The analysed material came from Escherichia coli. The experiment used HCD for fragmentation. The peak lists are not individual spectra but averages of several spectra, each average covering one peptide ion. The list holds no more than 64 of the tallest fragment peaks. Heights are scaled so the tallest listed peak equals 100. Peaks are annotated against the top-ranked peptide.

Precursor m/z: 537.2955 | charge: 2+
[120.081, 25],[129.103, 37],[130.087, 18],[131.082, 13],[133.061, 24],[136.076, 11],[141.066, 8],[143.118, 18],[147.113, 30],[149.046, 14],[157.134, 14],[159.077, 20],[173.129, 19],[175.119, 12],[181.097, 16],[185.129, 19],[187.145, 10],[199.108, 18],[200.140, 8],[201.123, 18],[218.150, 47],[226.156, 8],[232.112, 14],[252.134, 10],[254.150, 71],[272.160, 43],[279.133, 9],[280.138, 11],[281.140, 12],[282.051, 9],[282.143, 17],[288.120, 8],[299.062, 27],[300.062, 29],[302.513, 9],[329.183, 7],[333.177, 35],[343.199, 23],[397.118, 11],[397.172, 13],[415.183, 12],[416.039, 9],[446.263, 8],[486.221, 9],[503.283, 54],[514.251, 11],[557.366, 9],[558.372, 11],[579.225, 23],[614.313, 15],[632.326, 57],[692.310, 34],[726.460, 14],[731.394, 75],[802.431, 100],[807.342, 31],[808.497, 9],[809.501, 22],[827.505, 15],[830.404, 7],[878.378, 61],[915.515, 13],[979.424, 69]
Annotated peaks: 129.103 = y1-H2O | 130.087 = y1-NH3 | 131.082 = a2 | 141.066 = b2-H2O | 147.113 = y1 | 157.134 = int. IA-CO | 159.077 = b2 | 185.129 = int. IA | 200.140 = y2-H2O | 201.123 = y2-NH3 | 218.150 = y2 | 254.150 = b3-H2O | 272.160 = b3 | 333.177 = y3 | 343.199 = b4 | 415.183 = int. EGLD | 446.263 = y4 | 503.283 = y5 | 614.313 = y6-H2O | 632.326 = y6 | 731.394 = y7 | 802.431 = y8 | 915.515 = y9
Peptide matches:
  ASIAVEGLDAK [99%]
Modifications: none | Explained intensity: 52% | Cleavages seen: 9 of 10